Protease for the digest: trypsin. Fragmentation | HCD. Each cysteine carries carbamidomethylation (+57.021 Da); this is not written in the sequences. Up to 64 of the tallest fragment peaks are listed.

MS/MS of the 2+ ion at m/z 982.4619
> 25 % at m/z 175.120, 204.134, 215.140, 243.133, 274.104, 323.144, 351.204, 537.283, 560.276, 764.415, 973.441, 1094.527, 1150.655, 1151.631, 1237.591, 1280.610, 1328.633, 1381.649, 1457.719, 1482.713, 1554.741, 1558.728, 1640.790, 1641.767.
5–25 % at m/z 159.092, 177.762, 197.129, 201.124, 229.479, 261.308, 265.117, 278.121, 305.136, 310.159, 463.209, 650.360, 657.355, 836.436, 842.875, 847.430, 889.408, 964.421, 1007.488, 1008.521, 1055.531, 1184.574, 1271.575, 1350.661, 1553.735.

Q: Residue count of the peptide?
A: A total of 16 residues.

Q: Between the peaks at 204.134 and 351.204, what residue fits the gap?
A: Measured gap 147.070 versus residue mass 147.068: a match to phenylalanine (F).

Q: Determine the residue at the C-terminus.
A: That is lysine (K).

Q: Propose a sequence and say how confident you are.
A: IEYTEGSEQYNIWFGK (99%)

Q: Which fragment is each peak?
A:
243.133	b2
537.283	y4
204.134	y2
215.140	a2
351.204	y3
1328.633	y11
274.104	int. EGS
764.415	y6
1558.728	y13
973.441	precursor-H2O^2+
1055.531	y8
650.360	y5
1184.574	y9
265.117	int. YT
159.092	Imm-W

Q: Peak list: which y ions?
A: y2, y3, y4, y5, y6, y8, y9, y11 and y13.

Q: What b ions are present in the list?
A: b2.

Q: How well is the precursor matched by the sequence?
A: Computed m/z 982.4573, giving +4.7 ppm error.